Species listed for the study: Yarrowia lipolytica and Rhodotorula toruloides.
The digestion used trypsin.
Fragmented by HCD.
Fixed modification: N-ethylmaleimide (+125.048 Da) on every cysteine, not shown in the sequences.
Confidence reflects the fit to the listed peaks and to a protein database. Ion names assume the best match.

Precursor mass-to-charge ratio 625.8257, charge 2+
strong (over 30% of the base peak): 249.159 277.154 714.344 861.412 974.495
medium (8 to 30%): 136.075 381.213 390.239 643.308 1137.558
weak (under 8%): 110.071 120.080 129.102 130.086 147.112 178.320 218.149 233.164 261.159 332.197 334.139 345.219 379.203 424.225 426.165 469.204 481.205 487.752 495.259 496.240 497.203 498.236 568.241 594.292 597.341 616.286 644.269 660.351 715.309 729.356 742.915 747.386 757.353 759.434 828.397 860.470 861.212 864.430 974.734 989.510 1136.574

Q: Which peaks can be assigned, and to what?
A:
- 120.080: imm(F)
- 129.102: y1-18
- 130.086: y1-17
- 136.075: imm(Y)
- 147.112: y1
- 218.149: y2
- 233.164: int. IF-28
- 249.159: a2
- 261.159: int. IF
- 277.154: b2
- 332.197: int. IFA
- 334.139: int. AFD
- 381.213: y3
- 390.239: b3
- 424.225: int. YIF
- 426.165: int. FDY
- 481.205: int. FAFD
- 487.752: y8^2+
- 495.259: int. YIFA
- 496.240: y4
- 497.203: int. AFDY
- 643.308: y5
- 714.344: y6
- 861.412: y7
- 974.495: y8
- 1137.558: y9

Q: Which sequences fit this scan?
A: IYIFAFDYAK - 0.99